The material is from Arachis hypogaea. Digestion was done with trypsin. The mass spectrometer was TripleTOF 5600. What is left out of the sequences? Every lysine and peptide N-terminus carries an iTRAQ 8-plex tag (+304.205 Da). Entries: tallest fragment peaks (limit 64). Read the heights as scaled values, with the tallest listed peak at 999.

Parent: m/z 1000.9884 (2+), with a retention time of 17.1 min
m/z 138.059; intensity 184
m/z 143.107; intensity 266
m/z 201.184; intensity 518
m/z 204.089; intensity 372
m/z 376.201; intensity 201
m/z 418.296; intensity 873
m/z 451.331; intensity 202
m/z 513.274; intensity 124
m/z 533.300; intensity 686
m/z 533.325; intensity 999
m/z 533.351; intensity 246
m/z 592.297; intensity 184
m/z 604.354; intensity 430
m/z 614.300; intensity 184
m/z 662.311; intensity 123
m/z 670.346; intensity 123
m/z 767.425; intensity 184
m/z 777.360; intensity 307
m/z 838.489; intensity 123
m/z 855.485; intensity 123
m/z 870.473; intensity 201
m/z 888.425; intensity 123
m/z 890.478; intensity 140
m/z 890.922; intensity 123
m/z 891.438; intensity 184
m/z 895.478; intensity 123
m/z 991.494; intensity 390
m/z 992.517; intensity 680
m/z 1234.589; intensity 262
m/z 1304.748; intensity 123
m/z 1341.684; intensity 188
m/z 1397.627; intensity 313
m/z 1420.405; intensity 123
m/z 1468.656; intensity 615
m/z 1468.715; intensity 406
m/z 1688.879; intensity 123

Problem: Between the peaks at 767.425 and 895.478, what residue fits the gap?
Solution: gap=128.053; residue=glutamine (Q); residue mass=128.059

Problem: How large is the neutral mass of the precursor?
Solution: 1999.962 Da = 2 × (m/z − 1.00728).

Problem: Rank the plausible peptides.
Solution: IDAYQDTLYTHSNR (confident)

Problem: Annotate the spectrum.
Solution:
* 533.325 = b2
* 418.296 = b1
* 992.517 = b6-H2O
* 1468.656 = y12
* 604.354 = b3
* 991.494 = y8
* 1397.627 = y11
* 777.360 = y6
* 1234.589 = y10
* 376.201 = y3
* 614.300 = y5
* 767.425 = b4
* 895.478 = b5

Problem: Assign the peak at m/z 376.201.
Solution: At m/z 376.201: y3, corresponding to the last 3 residues (SNR), charge 1+.

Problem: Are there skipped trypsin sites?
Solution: No site was missed.

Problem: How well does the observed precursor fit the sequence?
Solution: Compared with the calculated m/z (1001.0026), the error amounts to -14.2 ppm.